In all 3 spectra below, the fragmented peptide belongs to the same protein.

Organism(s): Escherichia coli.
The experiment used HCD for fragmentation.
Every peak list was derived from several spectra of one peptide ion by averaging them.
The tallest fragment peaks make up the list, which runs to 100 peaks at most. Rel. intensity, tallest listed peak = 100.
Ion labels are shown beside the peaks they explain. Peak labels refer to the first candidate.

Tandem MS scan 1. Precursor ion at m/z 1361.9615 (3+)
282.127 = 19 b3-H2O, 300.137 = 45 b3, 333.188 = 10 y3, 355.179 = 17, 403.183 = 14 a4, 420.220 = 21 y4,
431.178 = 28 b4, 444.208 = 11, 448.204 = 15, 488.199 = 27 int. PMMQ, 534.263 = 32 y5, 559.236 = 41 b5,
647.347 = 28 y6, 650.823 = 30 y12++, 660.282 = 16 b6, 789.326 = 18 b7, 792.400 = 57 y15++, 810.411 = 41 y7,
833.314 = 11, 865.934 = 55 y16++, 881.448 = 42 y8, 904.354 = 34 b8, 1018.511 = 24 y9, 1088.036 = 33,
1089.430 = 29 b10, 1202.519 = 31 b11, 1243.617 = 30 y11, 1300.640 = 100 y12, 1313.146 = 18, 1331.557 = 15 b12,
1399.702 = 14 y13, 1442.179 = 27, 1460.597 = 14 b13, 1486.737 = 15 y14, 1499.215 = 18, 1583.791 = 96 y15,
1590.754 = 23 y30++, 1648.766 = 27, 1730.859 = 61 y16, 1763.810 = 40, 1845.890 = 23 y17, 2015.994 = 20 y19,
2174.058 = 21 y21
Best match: APMMQTEDGQIEESYSISAGLDFPSVGPQHAYLNSTGR
Probability correct: 99%

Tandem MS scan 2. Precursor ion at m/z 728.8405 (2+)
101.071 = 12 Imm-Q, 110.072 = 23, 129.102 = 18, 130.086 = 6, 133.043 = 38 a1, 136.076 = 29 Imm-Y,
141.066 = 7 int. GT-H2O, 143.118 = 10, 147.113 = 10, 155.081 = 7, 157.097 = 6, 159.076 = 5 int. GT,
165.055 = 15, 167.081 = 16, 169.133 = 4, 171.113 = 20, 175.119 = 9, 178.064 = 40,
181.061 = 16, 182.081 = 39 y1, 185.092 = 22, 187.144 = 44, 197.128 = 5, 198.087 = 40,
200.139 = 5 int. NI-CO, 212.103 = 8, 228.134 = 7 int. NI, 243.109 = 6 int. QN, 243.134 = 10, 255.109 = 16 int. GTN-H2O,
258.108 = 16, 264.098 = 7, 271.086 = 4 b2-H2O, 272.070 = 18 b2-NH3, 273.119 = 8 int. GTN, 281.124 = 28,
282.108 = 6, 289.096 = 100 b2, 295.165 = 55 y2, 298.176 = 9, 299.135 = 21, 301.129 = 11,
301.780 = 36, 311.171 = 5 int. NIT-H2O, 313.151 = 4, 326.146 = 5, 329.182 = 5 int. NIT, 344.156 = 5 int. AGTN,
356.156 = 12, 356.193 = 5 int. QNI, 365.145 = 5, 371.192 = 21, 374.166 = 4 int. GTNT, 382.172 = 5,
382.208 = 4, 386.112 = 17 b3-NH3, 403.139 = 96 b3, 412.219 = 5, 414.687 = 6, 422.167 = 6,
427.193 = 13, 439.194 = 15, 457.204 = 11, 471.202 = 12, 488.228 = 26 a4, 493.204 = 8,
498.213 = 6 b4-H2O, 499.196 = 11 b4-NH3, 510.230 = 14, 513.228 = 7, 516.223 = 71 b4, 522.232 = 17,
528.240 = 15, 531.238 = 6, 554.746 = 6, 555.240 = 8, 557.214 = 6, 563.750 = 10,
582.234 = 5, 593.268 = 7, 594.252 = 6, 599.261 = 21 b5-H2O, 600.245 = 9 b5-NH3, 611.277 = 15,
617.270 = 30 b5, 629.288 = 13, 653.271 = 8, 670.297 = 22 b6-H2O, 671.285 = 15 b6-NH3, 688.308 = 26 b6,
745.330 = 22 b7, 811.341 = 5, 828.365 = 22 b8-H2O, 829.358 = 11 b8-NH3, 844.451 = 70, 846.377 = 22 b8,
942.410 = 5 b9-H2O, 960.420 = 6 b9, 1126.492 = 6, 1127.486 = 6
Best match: C(+57.02)QNITAGTNTTLY
Probability correct: 99%

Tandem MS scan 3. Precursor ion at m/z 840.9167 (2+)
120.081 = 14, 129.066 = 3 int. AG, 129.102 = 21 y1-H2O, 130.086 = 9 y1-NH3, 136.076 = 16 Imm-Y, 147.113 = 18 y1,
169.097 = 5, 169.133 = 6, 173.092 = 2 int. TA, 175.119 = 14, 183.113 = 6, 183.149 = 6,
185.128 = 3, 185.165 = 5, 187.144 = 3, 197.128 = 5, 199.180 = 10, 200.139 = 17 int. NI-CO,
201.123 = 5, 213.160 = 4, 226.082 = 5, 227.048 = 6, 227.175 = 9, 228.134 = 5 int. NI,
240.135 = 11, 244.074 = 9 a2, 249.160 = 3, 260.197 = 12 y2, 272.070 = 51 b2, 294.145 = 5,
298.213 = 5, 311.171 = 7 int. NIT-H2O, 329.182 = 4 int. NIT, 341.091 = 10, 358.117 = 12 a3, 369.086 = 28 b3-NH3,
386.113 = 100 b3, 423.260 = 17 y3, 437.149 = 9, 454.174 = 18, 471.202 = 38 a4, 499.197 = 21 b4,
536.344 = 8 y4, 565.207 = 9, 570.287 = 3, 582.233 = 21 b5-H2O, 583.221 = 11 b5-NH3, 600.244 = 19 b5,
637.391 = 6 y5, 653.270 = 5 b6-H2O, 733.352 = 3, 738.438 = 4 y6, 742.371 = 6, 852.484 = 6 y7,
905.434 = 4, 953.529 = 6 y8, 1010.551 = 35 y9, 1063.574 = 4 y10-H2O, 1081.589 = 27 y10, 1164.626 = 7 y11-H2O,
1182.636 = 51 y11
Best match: C(+39.99)QNITAGTNTTLYLK
Probability correct: 99%

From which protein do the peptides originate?
Tryptophan synthase beta chain (trpB, P0A879).

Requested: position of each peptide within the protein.
CQNITAGTNTTLY (62-74), CQNITAGTNTTLYLK (62-76), APMMQTEDGQIEESYSISAGLDFPSVGPQHAYLNSTGR (284-321).

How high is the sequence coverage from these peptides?
13% of the protein: 53 of 397 residues.